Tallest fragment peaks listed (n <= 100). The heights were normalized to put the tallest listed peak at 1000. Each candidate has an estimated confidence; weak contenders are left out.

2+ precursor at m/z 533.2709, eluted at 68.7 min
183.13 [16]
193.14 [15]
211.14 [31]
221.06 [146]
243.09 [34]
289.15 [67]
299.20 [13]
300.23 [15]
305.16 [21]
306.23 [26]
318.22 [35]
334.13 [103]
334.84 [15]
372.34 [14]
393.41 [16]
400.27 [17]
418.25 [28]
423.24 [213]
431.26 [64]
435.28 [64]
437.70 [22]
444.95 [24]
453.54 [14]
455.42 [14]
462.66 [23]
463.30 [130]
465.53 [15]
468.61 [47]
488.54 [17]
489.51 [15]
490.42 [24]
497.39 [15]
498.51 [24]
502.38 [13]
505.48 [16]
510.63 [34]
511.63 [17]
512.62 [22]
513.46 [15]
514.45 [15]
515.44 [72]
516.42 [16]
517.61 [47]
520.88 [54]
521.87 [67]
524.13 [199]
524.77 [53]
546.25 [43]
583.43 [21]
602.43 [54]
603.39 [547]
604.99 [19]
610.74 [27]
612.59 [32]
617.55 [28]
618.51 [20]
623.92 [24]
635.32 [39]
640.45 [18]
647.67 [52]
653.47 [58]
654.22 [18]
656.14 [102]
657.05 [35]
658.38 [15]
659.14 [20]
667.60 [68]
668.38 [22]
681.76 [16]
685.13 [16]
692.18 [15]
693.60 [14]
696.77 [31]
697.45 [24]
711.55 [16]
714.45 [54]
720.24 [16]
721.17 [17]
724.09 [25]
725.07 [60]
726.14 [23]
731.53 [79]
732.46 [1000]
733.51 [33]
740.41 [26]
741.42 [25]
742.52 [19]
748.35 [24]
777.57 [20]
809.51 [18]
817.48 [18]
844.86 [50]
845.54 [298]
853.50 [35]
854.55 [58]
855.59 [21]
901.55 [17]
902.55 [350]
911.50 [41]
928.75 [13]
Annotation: 221.06 -> b2+; 306.23 -> a3+; 318.22 -> y2+; 334.13 -> b3+; 423.24 -> y7++; 431.26 -> y3+; 435.28 -> a4+; 463.30 -> b4+; 524.13 -> prec-H2O++; 603.39 -> y5+; 635.32 -> b6+; 714.45 -> y6-H2O+; 732.46 -> y6+; 733.51 -> y6+ 13C; 748.35 -> b7+; 845.54 -> y7+; 902.55 -> y8+; 911.50 -> b8+
Peptide call: YGIEGDLYK[Label:13C(6)15N(2)] [near certain]
Modified residues: a heavy SILAC label on K9 | Formula: C43[13C]6H72N8[15N]2O16 | Calculated monoisotopic mass: 1064.5270 Da | Error: +0.3 ppm | Explained intensity: 59% | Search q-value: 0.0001 | Source protein: Histidinol-phosphate aminotransferase (hisC, A6QF32) | Location: 24-32

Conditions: The sample under study is from Staphylococcus aureus subsp. aureus str. Newman. Protein digestion was performed with trypsin. The fragments were produced by CID. Expect fragment mass errors of up to 0.5 m/z.